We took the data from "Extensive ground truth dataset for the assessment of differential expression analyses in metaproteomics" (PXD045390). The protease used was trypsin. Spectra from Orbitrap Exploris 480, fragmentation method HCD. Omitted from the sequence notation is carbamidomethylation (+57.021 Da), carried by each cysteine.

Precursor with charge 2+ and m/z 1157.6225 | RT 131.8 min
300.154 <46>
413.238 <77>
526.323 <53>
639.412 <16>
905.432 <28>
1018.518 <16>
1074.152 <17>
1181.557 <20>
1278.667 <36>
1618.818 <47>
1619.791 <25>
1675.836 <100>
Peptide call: DLALLIGPDQPWLSTTAFLDK
Confidence: 90%
PTMs: none
Error: +2.1 ppm
Backbone bonds with an ion: 6 of 20
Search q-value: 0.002
Measured neutral mass: 2313.230 Da
Annotated peaks:
1278.667 y11
1618.818 y14
1675.836 y15
300.154 b3
413.238 b4
526.323 b5
639.412 b6